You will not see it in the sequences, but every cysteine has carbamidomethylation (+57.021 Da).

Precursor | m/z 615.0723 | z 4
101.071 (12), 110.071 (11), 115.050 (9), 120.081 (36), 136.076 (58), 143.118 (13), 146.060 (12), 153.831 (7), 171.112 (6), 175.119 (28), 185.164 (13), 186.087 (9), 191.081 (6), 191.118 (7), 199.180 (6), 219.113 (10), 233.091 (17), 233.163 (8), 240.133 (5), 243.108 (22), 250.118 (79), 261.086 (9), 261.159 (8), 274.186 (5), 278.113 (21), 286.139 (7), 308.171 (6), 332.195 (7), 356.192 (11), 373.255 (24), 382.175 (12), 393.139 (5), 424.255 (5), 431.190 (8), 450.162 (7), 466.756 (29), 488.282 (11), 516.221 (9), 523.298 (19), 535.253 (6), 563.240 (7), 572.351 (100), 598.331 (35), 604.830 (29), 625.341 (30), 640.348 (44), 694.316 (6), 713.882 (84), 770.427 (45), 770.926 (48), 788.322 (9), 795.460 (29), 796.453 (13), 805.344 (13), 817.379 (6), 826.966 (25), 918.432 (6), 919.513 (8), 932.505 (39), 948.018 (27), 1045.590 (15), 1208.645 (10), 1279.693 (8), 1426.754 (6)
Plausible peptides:
* NYDGLGGQLLFAYLHK(ac)HDVVR [confident, 99%]
Mods: acetylation on K16
Elemental formula: C113H169N31O31
Theoretical neutral mass: 2456.2601 Da
Precursor mass error: +0.0 ppm
Explained intensity: 77%
Cleavages seen: 17 of 20
Neutral mass: 2456.260 Da
Order taken from the database: N1-Y2, G7-Q8, H15-K16
What each peak is: 101.071 [Q immonium]; 110.071 [H immonium]; 115.050 [int(GG)]; 120.081 [F immonium]; 136.076 [Y immonium]; 143.118 [K(ac) immonium]; 171.112 [int(GL)]; 175.119 [y1]; 186.087 [int(GQ)]; 191.118 [int(FA-CO)]; 219.113 [int(FA)]; 233.163 [int(LF-CO)]; 243.108 [int(GGQ)]; 250.118 [a2]; 261.086 [b2-NH3]; 261.159 [int(LF)]; 274.186 [y2]; 278.113 [b2]; 286.139 [int(DGL)]; 308.171 [int(HK(ac))]; 332.195 [int(LFA)]; 356.192 [int(LGGQ)]; 373.255 [y3]; 382.175 [int(FAY)]; 393.139 [b3]; 450.162 [b4]; 466.756 [y7 2+]; 488.282 [y4]; 523.298 [y8 2+]; 535.253 [a5]; 563.240 [b5]; 604.830 [y9 2+]; 625.341 [y5]; 640.348 [y10 2+]; 713.882 [y11 2+]; 770.427 [y12 2+]; 770.926 [y12 2+ M+1]; 788.322 [b8-NH3]; 805.344 [b8]; 826.966 [y13 2+]; 918.432 [b9]; 919.513 [y15 2+]; 932.505 [y7]; 948.018 [y16 2+]; 1045.590 [y8]; 1208.645 [y9]; 1279.693 [y10]; 1426.754 [y11]

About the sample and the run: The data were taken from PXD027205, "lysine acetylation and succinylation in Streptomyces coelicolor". The sample under study is from Streptomyces coelicolor. The study maps lysine acetylation and succinylation in Streptomyces coelicolor and tests how deleting the sirtuin-type deacylases CobB1 and CobB2 changes them. Wild type was profiled for the acetylome, and wild type, ∆SccobB1 and ∆SccobB2 were quantified in three biological replicates after antibody enrichment of acetylated or succinylated peptides. Experimental condition: strain: M145; material: mycelium cells; medium: TSB with 50 mM glucose; time: log phase, 2 days. The digesting enzyme was trypsin. MS instrument: Q Exactive HF-X | fragmentation: HCD.